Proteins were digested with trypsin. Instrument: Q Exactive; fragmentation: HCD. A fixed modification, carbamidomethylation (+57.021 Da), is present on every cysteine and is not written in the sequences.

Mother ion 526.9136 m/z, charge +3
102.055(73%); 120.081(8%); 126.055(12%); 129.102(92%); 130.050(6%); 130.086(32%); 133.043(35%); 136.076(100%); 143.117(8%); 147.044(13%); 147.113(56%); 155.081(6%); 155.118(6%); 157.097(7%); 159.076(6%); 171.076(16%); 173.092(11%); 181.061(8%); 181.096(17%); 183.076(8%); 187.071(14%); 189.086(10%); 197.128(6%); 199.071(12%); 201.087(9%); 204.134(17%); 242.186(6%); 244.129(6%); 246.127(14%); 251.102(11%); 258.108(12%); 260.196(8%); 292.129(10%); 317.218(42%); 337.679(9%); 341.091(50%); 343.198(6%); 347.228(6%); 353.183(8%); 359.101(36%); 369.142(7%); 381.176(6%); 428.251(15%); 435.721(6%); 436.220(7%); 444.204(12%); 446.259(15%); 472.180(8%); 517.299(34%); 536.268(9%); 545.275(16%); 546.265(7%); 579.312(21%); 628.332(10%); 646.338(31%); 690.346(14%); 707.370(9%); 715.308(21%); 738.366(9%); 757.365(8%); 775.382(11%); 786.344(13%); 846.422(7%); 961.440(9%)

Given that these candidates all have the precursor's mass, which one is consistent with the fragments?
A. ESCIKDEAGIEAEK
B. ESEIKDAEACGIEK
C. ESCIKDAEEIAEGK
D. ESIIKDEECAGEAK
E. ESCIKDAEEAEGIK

E, which is ESCIKDAEEAEGIK.

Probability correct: 99%
Explained peaks: 102.055 (a1), 129.102 (y1-H2O), 130.086 (y1-NH3), 133.043 (immonium C(cam)), 147.113 (y1), 159.076 (internal-DA-CO), 173.092 (internal-AE-CO), 183.076 (internal-AE-H2O), 187.071 (internal-DA), 189.086 (a2), 199.071 (b2-H2O), 201.087 (internal-AE), 242.186 (y2-H2O), 244.129 (internal-KD), 258.108 (internal-AEG), 260.196 (y2), 317.218 (y3), 359.101 (b3-H2O), 428.251 (y4-H2O), 446.259 (y4), 472.180 (b4-H2O), 517.299 (y5), 536.268 (y10-H2O++), 545.275 (y10++), 628.332 (y6-H2O), 646.338 (y6), 715.308 (b6-H2O), 757.365 (y7-H2O), 775.382 (y7), 786.344 (b7-H2O), 846.422 (y8), 961.440 (y9)